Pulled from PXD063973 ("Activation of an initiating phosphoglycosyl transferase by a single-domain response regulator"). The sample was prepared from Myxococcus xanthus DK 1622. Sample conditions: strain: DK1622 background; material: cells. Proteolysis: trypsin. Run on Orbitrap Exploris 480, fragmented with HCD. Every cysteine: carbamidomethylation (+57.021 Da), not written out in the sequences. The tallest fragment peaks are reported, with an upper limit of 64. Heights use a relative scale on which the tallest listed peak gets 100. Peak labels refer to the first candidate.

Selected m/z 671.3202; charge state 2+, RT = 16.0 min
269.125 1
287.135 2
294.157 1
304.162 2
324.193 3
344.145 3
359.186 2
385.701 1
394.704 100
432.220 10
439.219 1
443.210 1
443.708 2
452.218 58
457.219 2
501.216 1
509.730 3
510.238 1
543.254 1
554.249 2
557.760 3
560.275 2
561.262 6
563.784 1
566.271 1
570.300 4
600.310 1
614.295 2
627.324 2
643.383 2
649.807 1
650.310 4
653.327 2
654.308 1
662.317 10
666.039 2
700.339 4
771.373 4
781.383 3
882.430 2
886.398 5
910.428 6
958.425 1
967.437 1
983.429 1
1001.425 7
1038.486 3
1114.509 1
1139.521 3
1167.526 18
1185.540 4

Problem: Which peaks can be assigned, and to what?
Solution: {"287.135": "y2-NH3", "304.162": "y2", "324.193": "b3", "344.145": "internal-LDD", "359.186": "y6++", "385.701": "y7-H2O++", "394.704": "y7++", "432.220": "y4", "439.219": "b4", "443.210": "y8-H2O++", "443.708": "y8-NH3++", "452.218": "y8++", "501.216": "y9-NH3++", "509.730": "y9++", "543.254": "y5-H2O", "554.249": "b5", "557.760": "y10-NH3++", "561.262": "y5", "566.271": "y10++", "662.317": "precursor-H2O++", "700.339": "y6-NH3", "771.373": "y7-NH3", "781.383": "b7", "882.430": "a8", "886.398": "y8-NH3", "910.428": "b8", "967.437": "b9", "1001.425": "y9-NH3", "1038.486": "b10", "1114.509": "y10-NH3", "1167.526": "b11"}

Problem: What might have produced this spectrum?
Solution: {"[Gln->pyro-Glu]-QVLDDAREGAER": 0.99}

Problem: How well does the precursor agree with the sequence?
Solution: That is an error of -4.6 ppm, since the calculated m/z is 671.3233.

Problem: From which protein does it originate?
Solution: histidine kinase (MXAN_0612, Q1DEP3), residues 532 to 543.

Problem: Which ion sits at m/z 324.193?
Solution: The annotation at m/z 324.193 is b3, which stands for the first 3 residues (QVL), charge 1+.